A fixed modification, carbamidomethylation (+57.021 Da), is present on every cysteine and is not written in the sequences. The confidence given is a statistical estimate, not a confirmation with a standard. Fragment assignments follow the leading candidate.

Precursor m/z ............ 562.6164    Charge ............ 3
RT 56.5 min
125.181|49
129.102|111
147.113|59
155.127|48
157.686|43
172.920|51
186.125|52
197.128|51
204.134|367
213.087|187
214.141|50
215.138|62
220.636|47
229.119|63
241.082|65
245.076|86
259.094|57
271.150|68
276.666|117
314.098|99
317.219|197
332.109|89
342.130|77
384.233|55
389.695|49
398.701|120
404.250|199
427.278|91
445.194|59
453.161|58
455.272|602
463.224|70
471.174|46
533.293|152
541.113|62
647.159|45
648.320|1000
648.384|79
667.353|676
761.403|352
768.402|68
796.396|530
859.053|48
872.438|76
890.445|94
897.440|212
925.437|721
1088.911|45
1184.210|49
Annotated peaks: 147.113 (y1), 204.134 (y2), 317.219 (y3), 404.250 (y4), 533.293 (y5), 648.320 (y6), 761.403 (y7), 890.445 (y8), 271.150 (b3), 384.233 (b4), 455.272 (b5), 276.666 (b6 2+), 667.353 (b7), 796.396 (b8), 398.701 (b8 2+), 925.437 (b9), 463.224 (b9 2+), 129.102 (y1-H2O), 186.125 (y2-H2O), 872.438 (y8-H2O), 389.695 (b8-H2O 2+), 427.278 (a5), 768.402 (a8), 897.440 (a9), 213.087 (internal-PD), 229.119 (internal-ID), 241.082 (internal-EE-H2O), 245.076 (internal-DE), 259.094 (internal-EE), 314.098 (internal-DES-H2O), 332.109 (internal-DES), 342.130 (internal-PDE), 445.194 (internal-IDES), 471.174 (internal-PDEE)
Interpretation: GGRIAPDEEIDESLGK
Estimated probability: 99%
Modifications: none | Molecular formula: C70H116N20O28 | Mass error: +0.3 ppm | Share of listed intensity explained: 90% | Bonds covered: 13 of 15 | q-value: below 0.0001 | Protein's organism: Trichoplusia ni | Precursor neutral mass: 1684.827 Da | Order not fixed by the main ion series: G1-R3

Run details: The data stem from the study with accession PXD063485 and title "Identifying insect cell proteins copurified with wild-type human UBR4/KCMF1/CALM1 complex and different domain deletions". Taxonomy: Trichoplusia ni. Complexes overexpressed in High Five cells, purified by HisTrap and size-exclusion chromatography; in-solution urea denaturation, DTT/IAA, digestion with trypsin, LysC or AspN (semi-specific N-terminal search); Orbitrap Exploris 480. Experimental condition: strain: High Five cells; material: purified recombinant human UBR4/KCMF1/CALM1 complex with copurified insect proteins; extract: HisTrap affinity and size-exclusion purification. Peptides were produced with trypsin as the protease. Instrument and fragmentation method: Orbitrap Exploris 480, HCD.